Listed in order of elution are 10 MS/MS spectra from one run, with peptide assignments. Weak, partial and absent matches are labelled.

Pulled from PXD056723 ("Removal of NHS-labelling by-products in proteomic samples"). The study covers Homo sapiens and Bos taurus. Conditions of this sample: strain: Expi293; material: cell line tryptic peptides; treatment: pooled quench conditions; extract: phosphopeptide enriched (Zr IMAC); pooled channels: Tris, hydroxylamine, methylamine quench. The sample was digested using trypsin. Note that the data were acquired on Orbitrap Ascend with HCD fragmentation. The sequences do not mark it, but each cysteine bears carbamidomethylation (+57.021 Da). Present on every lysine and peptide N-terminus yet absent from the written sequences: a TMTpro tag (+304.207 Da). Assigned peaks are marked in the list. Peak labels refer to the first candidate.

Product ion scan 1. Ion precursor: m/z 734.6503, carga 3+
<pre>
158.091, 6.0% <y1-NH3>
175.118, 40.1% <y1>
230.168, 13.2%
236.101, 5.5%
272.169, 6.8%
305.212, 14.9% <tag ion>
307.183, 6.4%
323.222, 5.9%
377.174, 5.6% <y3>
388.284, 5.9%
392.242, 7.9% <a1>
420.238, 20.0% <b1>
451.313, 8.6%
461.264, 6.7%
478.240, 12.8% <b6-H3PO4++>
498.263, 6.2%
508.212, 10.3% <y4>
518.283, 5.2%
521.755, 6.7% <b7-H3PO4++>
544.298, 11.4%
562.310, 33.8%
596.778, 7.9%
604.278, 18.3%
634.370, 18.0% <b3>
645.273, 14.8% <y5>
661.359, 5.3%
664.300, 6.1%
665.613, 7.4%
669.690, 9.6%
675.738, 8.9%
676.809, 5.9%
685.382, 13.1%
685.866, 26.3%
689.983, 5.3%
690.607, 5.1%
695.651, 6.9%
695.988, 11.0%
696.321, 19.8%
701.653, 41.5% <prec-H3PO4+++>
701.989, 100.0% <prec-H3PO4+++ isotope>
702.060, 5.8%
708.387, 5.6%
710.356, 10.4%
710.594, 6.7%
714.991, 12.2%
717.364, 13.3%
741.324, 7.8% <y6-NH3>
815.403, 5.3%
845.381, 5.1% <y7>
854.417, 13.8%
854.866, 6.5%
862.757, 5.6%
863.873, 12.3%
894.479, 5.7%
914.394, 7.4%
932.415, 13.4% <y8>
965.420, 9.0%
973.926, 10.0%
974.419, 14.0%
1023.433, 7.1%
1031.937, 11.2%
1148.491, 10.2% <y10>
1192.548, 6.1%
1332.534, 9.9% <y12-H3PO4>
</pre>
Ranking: {"DLTHS[+79.9663]DSESSLHMSDR picked at isotope +1": "98%"}

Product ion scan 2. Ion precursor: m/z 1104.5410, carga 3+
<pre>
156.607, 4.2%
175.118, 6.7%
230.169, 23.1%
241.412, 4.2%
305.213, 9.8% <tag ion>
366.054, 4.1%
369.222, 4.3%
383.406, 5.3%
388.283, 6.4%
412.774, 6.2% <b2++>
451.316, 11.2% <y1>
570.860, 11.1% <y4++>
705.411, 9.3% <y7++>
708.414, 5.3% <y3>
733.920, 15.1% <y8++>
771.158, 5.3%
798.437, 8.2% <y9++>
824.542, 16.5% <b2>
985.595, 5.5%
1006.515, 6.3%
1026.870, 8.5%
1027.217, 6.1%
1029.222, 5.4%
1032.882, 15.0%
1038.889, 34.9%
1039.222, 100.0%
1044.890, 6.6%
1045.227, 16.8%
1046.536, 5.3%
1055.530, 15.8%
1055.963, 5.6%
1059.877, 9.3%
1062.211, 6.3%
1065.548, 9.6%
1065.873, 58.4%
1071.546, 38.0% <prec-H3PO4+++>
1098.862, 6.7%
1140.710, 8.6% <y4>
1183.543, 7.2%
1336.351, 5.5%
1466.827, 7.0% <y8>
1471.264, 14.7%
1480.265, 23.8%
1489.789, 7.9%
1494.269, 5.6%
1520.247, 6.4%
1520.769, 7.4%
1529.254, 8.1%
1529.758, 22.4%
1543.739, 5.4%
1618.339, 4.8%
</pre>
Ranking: {"SKPS[+79.9663]S[+79.9663]SEEDEGPGDKQEK picked at isotope +1": "30%", "SKPS[+79.9663]SS[+79.9663]EEDEGPGDKQEK picked at isotope +1": "30%", "SKPSS[+79.9663]S[+79.9663]EEDEGPGDKQEK picked at isotope +1": "20%", "anything else": "20%"}

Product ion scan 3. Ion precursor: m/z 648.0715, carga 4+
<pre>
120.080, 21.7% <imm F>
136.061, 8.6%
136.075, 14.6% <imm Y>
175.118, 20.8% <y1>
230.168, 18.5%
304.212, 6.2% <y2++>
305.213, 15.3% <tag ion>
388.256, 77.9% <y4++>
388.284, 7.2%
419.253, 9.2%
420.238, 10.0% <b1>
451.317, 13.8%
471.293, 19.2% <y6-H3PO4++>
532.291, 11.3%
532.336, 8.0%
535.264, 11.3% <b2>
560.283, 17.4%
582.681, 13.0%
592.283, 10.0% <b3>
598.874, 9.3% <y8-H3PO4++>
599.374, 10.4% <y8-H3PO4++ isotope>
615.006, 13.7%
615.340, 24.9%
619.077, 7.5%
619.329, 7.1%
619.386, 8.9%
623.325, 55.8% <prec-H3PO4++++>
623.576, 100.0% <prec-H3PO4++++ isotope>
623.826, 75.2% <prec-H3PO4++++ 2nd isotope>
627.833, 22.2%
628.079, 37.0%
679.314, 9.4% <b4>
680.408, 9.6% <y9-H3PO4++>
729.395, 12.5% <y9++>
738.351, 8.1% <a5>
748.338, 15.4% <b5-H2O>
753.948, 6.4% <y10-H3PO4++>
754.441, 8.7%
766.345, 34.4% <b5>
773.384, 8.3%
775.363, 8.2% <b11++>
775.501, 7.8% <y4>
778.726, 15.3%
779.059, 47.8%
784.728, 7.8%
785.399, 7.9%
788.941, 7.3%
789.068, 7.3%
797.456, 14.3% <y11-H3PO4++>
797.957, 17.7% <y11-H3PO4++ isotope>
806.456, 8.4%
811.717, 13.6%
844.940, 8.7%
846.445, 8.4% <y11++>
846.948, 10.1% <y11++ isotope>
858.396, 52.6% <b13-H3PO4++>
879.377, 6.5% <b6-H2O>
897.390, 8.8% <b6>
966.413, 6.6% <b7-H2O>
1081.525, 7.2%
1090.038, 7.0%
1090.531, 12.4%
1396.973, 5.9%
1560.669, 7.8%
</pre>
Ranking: {"DDGSSMSFYVRPS[+79.9663]PAKR picked at isotope +1": "99%"}

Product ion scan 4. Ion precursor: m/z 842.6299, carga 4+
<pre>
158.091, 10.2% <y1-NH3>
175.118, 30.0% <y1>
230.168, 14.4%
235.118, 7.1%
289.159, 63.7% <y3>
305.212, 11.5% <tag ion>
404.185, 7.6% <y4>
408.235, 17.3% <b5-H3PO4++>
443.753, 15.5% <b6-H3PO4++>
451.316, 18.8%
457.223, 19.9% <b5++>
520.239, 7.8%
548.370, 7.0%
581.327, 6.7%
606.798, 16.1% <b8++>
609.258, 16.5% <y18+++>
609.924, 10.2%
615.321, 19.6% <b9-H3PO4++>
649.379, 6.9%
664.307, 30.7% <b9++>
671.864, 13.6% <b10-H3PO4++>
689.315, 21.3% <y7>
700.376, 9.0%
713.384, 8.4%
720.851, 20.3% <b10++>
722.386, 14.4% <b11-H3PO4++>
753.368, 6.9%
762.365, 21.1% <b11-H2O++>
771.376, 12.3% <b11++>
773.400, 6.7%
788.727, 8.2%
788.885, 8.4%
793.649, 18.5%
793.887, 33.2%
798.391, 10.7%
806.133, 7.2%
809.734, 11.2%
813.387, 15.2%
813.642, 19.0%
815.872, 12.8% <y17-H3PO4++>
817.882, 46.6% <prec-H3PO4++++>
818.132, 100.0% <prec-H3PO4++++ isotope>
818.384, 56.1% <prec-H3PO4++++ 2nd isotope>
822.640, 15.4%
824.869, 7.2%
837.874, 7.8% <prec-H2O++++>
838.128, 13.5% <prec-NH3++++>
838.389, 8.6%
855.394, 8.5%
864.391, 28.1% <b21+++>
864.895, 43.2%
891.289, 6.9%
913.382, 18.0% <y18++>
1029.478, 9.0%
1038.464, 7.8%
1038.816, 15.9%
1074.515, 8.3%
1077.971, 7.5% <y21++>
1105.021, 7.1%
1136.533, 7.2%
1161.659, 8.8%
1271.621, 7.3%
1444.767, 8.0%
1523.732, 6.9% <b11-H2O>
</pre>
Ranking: {"ARS[+79.9663]VDALDDLTPPS[+79.9663]TAESGSRSPTSN[+0.9840]GGR picked at isotope +1": "90%"}

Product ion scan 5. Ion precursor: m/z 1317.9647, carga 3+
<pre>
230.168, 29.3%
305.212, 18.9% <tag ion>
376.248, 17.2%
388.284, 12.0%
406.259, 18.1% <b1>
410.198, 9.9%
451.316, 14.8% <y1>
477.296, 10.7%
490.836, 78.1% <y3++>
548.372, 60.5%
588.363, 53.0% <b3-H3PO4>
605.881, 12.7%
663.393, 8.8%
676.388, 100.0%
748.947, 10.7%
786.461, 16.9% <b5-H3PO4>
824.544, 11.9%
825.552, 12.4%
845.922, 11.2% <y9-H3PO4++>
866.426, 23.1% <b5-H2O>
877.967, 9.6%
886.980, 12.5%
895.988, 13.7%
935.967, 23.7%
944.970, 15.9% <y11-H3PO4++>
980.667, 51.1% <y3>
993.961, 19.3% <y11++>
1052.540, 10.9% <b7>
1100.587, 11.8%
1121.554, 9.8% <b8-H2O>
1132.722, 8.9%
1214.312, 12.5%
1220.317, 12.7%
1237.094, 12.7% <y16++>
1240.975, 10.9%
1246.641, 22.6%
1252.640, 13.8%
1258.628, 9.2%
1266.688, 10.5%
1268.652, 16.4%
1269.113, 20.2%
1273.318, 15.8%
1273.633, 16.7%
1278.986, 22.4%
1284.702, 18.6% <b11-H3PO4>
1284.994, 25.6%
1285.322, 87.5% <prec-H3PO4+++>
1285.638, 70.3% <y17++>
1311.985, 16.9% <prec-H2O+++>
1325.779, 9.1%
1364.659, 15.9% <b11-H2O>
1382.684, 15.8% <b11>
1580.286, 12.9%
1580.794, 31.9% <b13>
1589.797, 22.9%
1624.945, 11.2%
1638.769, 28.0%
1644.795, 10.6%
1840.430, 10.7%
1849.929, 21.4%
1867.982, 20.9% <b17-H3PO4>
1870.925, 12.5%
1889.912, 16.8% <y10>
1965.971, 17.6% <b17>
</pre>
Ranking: {"TLS[+79.9663]PTPASATAPTSQGIPTS[+79.9663]DEEST[+79.9663]PKK": "65%", "TLS[+79.9663]PTPASATAPTSQGIPTS[+79.9663]DEES[+79.9663]TPKK": "15%", "anything else": "20%"}

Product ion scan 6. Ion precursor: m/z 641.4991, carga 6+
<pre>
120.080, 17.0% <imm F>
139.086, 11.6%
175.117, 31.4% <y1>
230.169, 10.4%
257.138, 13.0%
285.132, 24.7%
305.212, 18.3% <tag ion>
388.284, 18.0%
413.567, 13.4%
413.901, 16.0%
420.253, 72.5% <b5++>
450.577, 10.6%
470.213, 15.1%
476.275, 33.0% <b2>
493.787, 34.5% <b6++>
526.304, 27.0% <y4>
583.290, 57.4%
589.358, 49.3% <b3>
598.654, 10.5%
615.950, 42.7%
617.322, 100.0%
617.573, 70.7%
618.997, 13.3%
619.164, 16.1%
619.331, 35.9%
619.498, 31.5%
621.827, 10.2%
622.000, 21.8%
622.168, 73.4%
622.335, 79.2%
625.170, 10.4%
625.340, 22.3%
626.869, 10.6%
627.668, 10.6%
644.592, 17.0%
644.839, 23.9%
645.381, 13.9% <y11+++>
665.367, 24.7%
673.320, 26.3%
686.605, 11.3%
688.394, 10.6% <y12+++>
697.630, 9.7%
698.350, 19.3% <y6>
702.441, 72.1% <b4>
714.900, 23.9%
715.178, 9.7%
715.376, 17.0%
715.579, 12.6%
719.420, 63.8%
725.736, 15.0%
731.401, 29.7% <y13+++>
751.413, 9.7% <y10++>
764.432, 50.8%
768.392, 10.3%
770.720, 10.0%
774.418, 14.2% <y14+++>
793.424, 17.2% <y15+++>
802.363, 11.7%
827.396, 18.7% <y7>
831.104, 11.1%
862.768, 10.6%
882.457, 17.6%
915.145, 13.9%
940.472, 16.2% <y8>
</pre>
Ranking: {"GNLLHFPS[+79.9663]SQGEEEKEKLEGDHTIR picked at isotope +1": "55%", "GNLLHFPSS[+79.9663]QGEEEKEKLEGDHTIR picked at isotope +1": "45%"}

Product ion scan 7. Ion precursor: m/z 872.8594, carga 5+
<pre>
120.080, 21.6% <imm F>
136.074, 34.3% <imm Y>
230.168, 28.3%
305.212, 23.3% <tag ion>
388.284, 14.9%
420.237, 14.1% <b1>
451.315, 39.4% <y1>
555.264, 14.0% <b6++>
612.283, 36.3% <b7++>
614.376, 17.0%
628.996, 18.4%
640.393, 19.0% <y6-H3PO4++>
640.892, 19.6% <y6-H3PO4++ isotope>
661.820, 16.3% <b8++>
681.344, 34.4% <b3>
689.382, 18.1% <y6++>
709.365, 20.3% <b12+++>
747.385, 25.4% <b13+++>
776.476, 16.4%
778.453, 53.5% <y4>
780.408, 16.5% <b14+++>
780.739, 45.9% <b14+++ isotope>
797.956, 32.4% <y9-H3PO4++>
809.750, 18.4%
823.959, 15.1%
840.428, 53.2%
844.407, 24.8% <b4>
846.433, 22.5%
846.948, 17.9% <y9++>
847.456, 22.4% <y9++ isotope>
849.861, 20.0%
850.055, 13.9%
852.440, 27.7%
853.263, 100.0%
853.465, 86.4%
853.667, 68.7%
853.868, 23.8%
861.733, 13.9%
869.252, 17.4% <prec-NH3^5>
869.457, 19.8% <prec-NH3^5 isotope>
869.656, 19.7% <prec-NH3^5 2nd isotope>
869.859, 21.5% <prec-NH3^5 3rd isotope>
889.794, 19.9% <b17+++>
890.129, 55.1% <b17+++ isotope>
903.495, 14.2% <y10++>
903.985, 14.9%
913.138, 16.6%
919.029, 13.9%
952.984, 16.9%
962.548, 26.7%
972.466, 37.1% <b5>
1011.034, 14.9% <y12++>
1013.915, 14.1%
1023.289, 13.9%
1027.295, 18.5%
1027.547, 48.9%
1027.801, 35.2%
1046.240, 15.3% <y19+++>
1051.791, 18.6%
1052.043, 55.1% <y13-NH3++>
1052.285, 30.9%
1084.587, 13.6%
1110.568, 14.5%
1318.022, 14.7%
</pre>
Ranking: {"DNFYQHNVEKLENVSQLSLDKS[+79.9663]PTEK picked at isotope +1": "85%", "DNFYQHNVEKLEN[+0.9840]VSQLSLDKS[+79.9663]PTEK": "10%"}

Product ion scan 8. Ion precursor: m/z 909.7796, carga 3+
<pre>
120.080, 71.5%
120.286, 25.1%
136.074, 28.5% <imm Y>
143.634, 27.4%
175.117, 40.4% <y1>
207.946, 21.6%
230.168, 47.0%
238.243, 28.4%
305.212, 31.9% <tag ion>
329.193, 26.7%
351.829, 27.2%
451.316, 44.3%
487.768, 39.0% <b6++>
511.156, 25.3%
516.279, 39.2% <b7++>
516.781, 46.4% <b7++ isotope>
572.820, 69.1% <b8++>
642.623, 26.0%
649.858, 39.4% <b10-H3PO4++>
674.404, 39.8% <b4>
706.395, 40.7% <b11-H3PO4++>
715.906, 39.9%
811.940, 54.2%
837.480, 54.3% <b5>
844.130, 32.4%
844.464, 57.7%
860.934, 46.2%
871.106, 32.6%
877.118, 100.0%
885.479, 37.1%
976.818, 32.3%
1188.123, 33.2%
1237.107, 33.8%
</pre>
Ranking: {"QGAIYHGLAT[+79.9663]LLNQPSPM[+15.9949]MQR picked at isotope +1": "45%", "QGAIYHGLATLLNQPS[+79.9663]PM[+15.9949]MQR picked at isotope +1": "20%", "QGAIYHGLAT[+79.9663]LLNQPSPMM[+15.9949]QR picked at isotope +1": "20%", "anything else": "15%"}

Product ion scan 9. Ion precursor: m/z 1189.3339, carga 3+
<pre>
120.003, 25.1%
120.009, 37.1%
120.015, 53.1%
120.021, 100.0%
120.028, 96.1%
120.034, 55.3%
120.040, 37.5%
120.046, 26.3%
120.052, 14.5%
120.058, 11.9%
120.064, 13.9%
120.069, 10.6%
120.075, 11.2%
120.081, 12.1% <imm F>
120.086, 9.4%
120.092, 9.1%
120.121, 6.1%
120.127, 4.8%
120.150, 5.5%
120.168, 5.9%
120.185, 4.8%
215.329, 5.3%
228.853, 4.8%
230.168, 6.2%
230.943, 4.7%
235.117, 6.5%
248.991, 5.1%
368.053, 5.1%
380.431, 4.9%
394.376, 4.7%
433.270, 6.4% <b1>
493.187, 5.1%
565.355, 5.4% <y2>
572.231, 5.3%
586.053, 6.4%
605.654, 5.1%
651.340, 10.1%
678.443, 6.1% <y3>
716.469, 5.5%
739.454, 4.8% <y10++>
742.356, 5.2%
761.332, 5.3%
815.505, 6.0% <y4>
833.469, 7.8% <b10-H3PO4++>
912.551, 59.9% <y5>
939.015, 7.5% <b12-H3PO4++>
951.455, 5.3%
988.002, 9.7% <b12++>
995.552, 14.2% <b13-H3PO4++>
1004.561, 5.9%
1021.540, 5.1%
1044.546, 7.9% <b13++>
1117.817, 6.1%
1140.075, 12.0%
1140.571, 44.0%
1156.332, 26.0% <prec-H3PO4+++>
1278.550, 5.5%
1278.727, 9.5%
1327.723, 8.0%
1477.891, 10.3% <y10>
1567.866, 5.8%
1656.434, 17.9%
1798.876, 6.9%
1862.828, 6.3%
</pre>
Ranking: {"QGS[+79.9663]FTIEKPSPNIPIELIPHINK picked at isotope +1": "45%", "QGSFT[+79.9663]IEKPSPNIPIELIPHINK picked at isotope +1": "25%", "QGSFTIEKPS[+79.9663]PNIPIELIPHINK picked at isotope +1": "20%"}

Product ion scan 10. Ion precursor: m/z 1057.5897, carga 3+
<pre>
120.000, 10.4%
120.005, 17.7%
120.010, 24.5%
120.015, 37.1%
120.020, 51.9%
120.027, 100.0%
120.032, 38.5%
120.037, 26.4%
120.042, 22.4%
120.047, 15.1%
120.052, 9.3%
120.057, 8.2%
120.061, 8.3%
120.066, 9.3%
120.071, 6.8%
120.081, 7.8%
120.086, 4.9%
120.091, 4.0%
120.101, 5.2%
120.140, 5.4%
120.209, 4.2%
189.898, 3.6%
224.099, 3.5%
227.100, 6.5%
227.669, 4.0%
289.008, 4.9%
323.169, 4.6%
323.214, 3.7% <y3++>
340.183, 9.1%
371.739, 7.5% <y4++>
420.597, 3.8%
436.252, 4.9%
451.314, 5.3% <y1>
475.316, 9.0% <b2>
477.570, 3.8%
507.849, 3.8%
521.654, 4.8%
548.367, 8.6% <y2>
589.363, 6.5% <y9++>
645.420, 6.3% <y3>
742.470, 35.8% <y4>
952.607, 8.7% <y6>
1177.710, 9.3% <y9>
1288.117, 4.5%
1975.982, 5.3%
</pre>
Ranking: {"GIPLAT[+79.9663]GDTSLEPELLPGAPLPPPK picked at isotope +2": "30%", "GIPLATGDTS[+79.9663]LEPELLPGAPLPPPK picked at isotope +2": "25%", "GIPLATGDT[+79.9663]SLEPELLPGAPLPPPK picked at isotope +2": "25%", "anything else": "20%"}